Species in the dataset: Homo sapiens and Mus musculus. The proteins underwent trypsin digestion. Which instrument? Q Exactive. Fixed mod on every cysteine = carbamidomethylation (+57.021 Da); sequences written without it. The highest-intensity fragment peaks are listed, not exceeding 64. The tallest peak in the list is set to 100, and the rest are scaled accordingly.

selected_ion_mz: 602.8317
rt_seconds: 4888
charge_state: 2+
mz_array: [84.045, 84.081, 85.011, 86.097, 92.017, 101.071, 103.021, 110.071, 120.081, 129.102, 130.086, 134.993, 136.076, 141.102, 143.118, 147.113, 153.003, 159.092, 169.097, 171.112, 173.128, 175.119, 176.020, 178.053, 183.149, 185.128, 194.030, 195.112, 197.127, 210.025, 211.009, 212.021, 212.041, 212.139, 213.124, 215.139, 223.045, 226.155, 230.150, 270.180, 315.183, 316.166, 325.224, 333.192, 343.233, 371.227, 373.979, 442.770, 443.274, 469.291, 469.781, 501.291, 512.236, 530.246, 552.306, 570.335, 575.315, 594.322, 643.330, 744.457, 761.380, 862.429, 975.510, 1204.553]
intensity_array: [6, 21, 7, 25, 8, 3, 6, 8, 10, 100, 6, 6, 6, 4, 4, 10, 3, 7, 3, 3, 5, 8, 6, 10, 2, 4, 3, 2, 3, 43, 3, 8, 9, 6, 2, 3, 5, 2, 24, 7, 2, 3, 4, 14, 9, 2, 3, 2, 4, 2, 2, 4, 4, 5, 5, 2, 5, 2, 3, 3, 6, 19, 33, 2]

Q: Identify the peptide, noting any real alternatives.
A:
#1 TKLTADELWK (0.99)

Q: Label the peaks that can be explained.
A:
| m/z | ion |
|---|---|
| 129.10 | y1-H2O |
| 975.51 | y8 |
| 86.10 | imm. L/I |
| 230.15 | b2 |
| 84.08 | imm. K-NH3 |
| 862.43 | y7 |
| 333.19 | y2 |
| 147.11 | y1 |
| 343.23 | b3 |
| 159.09 | imm. W |
| 761.38 | y6 |
| 84.05 | imm. E-H2O |
| 130.09 | y1-NH3 |
| 212.14 | b2-H2O |
| 552.31 | y9++ |
| 575.32 | y4 |
| 325.22 | b3-H2O |
| 316.17 | y2-NH3 |
| 315.18 | y2-H2O |
| 213.12 | b2-NH3 |
| 594.32 | precursor-NH3++ |

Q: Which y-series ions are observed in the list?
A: y1, y2, y4, y6, y7, y8 and y9.

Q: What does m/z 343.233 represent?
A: You are looking at b3 at m/z 343.233, which corresponds to the first 3 residues (TKL), charge 1+.

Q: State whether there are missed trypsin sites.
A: 1 missed, following K2.

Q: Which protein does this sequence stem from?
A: Small ribosomal subunit protein uS5m (MRPS5, P82675, Homo sapiens), residues 91 to 100.